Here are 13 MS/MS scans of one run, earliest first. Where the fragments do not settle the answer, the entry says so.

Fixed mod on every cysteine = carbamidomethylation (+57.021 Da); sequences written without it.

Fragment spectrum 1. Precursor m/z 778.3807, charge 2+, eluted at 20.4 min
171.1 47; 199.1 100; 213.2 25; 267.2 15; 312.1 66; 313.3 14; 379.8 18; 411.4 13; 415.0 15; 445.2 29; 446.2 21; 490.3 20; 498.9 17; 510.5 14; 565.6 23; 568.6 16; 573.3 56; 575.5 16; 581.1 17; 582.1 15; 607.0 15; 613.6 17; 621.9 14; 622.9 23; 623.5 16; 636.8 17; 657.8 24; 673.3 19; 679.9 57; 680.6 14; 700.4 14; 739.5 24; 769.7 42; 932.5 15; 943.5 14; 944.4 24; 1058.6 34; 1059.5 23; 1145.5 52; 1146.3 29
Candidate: VVIVSN[Deamidated]GCGSHPNSK
Confidence: 90%
Elemental formula: C64H106N20O23S
Bond coverage: 6 of 14
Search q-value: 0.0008
Matched peaks: b2 199.1; b3 312.1; y11^2 573.3; y11 1145.5; a2 171.1; prec-18^2 769.7; y10 1058.6; y4 445.2; y11 iso1 1146.3; y10 iso1 1059.5; y12^2 622.9; y9 943.5; b4 411.4

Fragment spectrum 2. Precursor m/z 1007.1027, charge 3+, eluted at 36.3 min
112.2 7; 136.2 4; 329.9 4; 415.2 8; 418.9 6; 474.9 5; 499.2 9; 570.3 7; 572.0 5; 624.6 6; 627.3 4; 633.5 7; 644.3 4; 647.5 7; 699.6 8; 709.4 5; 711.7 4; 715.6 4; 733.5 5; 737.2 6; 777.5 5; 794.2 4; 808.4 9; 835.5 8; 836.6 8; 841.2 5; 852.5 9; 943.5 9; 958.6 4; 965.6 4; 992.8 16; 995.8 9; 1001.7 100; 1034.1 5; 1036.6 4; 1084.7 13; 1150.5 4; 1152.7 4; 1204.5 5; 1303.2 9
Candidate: [Carbamyl]-RGSAPPQDGEEGDEEEGAEAEHEAPQVR
Confidence: 35%
Matched peaks: b19^2 992.8; y20^2 1084.7; b8 852.5; y24^2 1303.2; y4 499.2; b27-17^3 or b27-18^3 943.5; y7 836.6; b4 415.2; y5 570.3; y12^2 647.5; y7^2 418.9; b7 737.2; a7 709.4; y9 1036.6; y8 965.6; b11-17 1150.5; y13^2 711.7

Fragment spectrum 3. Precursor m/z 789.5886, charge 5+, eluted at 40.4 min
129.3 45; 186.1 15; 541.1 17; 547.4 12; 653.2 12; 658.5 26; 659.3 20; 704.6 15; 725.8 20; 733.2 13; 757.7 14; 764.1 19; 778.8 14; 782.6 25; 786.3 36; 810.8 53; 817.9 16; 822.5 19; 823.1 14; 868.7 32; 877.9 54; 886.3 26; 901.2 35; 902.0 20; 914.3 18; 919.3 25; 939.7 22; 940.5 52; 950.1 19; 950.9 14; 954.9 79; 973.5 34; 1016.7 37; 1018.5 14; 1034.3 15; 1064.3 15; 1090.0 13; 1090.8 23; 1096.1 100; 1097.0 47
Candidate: GAGSEAGKPAAETDAPQHRPAPNIPQFTKDEDLHAYR picked at isotope +1
Confidence: 75%
Matched peaks: y22^3 877.9; y13^2 810.8; b2 129.3; y23^3 901.2; y25^3 973.5; b8 658.5; y24^3 939.7; b3 186.1; y8 1018.5

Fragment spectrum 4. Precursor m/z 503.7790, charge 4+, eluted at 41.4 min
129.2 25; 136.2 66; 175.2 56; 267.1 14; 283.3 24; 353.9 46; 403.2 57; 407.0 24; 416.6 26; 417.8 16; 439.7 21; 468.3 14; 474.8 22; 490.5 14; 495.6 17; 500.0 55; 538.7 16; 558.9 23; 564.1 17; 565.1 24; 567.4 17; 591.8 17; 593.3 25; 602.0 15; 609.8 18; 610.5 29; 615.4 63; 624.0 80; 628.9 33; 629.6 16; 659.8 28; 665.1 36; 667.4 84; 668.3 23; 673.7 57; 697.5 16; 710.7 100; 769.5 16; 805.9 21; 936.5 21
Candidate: KLLTHPDRN[Deamidated]GIVYTLDR
Confidence: 90%
Elemental formula: C89H146N26O27
Bond coverage: 8 of 16
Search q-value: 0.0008
Matched peaks: y12^2 710.7; y5 667.4; b11^2 624.0; imm(Y) 136.2; y3 403.2; b12^2 673.7; y1 175.2; y16^3 628.9; b11^3 416.6; b5 593.3; y5 iso1 668.3; b14^2 805.9; y8 936.5; b10^2 567.4; b9^2 538.7

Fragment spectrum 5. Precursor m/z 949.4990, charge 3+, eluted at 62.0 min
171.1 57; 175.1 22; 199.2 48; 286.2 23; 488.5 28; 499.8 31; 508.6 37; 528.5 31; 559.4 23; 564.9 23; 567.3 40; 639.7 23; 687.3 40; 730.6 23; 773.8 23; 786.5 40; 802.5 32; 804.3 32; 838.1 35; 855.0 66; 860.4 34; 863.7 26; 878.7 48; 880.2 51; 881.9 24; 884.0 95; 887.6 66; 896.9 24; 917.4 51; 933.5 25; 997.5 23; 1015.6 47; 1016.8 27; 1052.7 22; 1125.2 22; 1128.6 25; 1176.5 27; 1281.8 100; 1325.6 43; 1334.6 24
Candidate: VVSPDTFER[Deamidated]PIYAGNAIQTVQAGAGKR
Confidence: 40%
Other possibilities: VVSPDTFERPIYAGN[Deamidated]AIQTVQAGAGKR 25%
Localization is not certain.
Matched peaks, assuming the first: y9 887.6; a2 171.1; b2 199.2; y10 1015.6; y7 687.3; y8 786.5; y10^2 508.6; b16^2 860.4; y5 488.5; y10 iso1 1016.8; y11 1128.6; y6 559.4; y11^2 564.9; y10-18 997.5; b3 286.2; y1 175.1

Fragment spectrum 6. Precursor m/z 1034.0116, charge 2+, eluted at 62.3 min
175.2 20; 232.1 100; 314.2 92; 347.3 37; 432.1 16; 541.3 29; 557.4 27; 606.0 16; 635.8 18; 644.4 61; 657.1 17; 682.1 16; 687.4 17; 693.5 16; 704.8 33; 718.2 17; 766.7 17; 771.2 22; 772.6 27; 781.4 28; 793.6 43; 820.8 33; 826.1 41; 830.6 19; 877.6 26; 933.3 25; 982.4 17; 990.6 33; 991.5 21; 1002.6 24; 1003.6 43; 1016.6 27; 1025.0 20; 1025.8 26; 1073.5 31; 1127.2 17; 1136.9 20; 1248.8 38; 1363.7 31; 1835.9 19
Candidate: NAQLNYDFTEVKSPIN[Deamidated]GR
Confidence: 99%
Elemental formula: C90H139N25O31
Bond coverage: 11 of 17
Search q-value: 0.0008
Matched peaks: y2 232.1; b3 314.2; y6 644.4; y11 1248.8; y3 347.3; y14^2 820.8; y12 1363.7; b5 541.3; y5 557.4; y7 772.6; y15^2 877.6; y1 175.2; prec-18^2 1025.0; b16 1835.9; b6-17 687.4

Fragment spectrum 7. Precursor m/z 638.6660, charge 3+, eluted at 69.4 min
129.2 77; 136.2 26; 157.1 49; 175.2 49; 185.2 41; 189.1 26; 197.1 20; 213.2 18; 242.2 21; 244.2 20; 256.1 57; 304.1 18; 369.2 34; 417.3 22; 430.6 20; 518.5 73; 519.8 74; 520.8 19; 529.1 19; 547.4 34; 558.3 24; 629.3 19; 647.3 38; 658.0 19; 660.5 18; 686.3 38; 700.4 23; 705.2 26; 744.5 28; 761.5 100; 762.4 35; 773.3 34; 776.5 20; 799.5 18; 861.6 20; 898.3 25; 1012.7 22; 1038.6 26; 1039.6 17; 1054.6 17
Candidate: [Carbamyl]-LVLKPSDEEVNETLER
Confidence: 90%
Elemental formula: C81H136N22O31
Bond coverage: 10 of 15
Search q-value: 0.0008
Protein: Trigger factor (tig, A9W5F4)
Protein's organism: Methylorubrum extorquens
Matched peaks: y6 761.5; a1 129.2; y4 518.5; b2 256.1; y1 175.2; b1 157.1; y5 647.3; y6 iso1 762.4; b3 369.2; y13^2 773.3; y12-18^2 700.4; y3 417.3; b15-18^2 861.6; y5-18 629.3; y2 304.1; b9 1054.6

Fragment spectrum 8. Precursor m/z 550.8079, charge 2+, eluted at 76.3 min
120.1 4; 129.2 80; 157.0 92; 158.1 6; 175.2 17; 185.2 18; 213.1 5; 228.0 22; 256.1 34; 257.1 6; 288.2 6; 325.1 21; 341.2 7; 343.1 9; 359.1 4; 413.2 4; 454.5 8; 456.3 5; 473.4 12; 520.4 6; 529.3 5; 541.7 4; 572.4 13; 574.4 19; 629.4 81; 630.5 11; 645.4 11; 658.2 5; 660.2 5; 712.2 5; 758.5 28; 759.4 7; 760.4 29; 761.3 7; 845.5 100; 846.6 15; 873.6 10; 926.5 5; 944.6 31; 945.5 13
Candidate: [Carbamyl]-IVSEGVNALR
Confidence: 90%
Elemental formula: C46H81N15O16
Bond coverage: 9 of 9
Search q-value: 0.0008
Protein: Fe-S cluster assembly ATPase SufC (sufC, A0A1S1P444)
Protein's organism: Methylorubrum extorquens
Matched peaks: y8 845.5; b1 157.0; y6 629.4; a1 129.2; b2 256.1; y9 944.6; y7 758.5; a2 228.0; b3-18 325.1; y1 175.2; y8 iso1 846.6; y5 572.4; y9 iso1 945.5; y4 473.4; y6 iso1 630.5; b3 343.1; b4-18 454.5; y3-18 341.2; y7 iso1 759.4; y2 288.2; y4-17 456.3; b5 529.3; y3 359.1

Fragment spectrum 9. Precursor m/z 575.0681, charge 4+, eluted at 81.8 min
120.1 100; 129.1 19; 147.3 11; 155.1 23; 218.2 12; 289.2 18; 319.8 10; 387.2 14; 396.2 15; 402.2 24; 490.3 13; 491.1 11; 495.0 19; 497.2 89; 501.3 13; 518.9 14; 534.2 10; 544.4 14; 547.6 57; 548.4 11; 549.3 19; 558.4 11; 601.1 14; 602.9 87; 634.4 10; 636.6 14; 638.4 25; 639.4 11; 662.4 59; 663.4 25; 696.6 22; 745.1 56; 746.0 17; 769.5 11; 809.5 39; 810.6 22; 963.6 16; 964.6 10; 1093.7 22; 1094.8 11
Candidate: KFN[Deamidated]SAIFPGLQGGPLMHVIAAK
Confidence: 90%
Elemental formula: C107H169N27O27S
Bond coverage: 15 of 21
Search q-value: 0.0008
Protein: Serine hydroxymethyltransferase (glyA, A9VYW6)
Protein's organism: Methylorubrum extorquens
Matched peaks: imm(F) 120.1; y15^3 497.2; b11^2 602.9; b6 662.4; y11^2 547.6; y15^2 745.1; b7 809.5; b6 iso1 663.4; y6 638.4; b7 iso1 810.6; y14^2 696.6; y11 1093.7; y1-18 129.1; b5 549.3; y3 289.2; b9 963.6; y10^2 518.9; y19^3 636.6; y9^2 490.3; y5 501.3; y2 218.2; y6 iso1 639.4; y11 iso1 1094.8; y7 769.5; y1 147.3; b9 iso1 964.6; y6^2 319.8; a6 634.4

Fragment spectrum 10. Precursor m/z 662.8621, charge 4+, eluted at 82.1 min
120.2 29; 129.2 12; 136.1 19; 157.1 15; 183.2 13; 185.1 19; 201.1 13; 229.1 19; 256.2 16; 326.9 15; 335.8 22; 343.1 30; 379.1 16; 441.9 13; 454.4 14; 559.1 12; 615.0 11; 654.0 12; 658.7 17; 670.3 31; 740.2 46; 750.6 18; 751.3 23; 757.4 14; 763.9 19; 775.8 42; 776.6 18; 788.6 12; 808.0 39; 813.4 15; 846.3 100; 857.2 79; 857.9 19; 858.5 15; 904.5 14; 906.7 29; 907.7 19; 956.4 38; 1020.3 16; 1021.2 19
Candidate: IN[Deamidated]GNPIKVVYAYSRPEWTALVTR
Confidence: 95%
Elemental formula: C122H190N32O34
Bond coverage: 10 of 22
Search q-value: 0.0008
Matched peaks: y7 846.3; y14^2 857.2; y12^2 740.2; y13^2 775.8; y16^2 956.4; y15^2 906.7; b2 229.1; imm(Y) 136.1; y19^3 750.6; y17^2 1020.3; y1-18 157.1; a2 201.1; y10^2 615.0

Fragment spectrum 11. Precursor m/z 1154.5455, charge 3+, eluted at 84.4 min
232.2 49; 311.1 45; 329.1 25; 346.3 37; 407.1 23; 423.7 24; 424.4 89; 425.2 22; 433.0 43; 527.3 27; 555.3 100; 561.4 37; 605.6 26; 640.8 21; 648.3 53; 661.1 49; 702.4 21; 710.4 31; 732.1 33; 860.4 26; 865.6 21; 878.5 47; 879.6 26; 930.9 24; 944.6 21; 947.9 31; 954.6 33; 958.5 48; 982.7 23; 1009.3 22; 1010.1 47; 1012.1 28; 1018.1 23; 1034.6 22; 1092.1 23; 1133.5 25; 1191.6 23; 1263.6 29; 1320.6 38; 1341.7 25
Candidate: PVNLM[Oxidation]PVNAADSASLTDESIVGGDGGVDDSGASNGR picked at isotope +1
Confidence: 70%
Other possibilities: PVNLMP[Oxidation]VNAADSASLTDESIVGGDGGVDDSGASNGR picked at isotope +1 10%; PVNLM[Oxidation]PVN[Deamidated]AADSASLTDESIVGGDGGVDDSGASNGR 5%
Matched peaks, assuming the first: b4 424.4; y7 648.3; y15^2 661.1; y2 232.2; y9 878.5; b3 311.1; y4 433.0; y15 1320.6; y3 346.3; y6 561.4; y16^2 710.4; y14 1263.6; y9 iso1 879.6; y9-18 860.4; y3-17 329.1; y21^2 982.7; y11 1034.6; b4 iso1 425.2

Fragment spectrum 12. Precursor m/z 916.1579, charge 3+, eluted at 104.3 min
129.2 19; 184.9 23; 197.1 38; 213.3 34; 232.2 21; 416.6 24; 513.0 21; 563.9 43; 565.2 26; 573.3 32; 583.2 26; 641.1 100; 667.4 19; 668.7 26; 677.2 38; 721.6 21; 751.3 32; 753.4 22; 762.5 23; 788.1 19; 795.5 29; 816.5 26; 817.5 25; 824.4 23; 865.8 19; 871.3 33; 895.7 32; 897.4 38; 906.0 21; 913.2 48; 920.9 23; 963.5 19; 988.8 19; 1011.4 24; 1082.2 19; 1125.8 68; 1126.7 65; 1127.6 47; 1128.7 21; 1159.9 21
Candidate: VIIDQNGGVAGANAAGVLPVLPLMEN[Deamidated]GR
Confidence: 45%
Other possibilities: VIIDQN[Deamidated]GGVAGANAAGVLPVLPLMENGR 15%
Localization is not certain.
Matched peaks, assuming the first: b14^2 641.1; y10^2 563.9; b2 213.3; y2 232.2; b11^2 513.0; b15-18^2 667.4

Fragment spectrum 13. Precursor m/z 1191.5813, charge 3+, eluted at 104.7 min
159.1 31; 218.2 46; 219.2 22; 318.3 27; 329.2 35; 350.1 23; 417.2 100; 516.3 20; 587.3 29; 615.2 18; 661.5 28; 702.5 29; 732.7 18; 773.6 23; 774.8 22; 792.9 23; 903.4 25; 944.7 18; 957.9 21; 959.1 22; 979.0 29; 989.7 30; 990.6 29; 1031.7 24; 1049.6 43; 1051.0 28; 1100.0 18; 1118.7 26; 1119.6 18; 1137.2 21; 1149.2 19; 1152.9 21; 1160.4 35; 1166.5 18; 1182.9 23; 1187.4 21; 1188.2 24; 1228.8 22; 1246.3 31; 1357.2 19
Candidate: QLWWGHQIPVWYDAEGGIFVAESEADAVAQAK picked at isotope +1
Confidence: 90%
Elemental formula: C166H235N41O48
Bond coverage: 8 of 31
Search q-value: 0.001
Protein: Valine--tRNA ligase (valS, A0AAX3WGP4)
Protein's organism: Methylorubrum extorquens
Matched peaks: y4 417.2; y2 218.2; b8 1049.6; y3-17 329.2; imm(W) 159.1; y10 or y20^2 989.7; y6 587.3; y7 702.5; y11 1118.7; b8-18 1031.7; y8 773.6; b10-17 1228.8; y5 516.3; y11 iso1 1119.6

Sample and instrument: Sample from Methylorubrum extorquens PA1. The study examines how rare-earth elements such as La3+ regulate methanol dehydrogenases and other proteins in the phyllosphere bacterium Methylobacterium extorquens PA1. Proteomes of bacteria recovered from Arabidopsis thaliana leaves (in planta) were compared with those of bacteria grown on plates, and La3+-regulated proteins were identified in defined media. enzyme=trypsin. The instrument in this experiment was Orbitrap Fusion; ions were fragmented by HCD. Expect fragment mass errors of up to 0.5 m/z.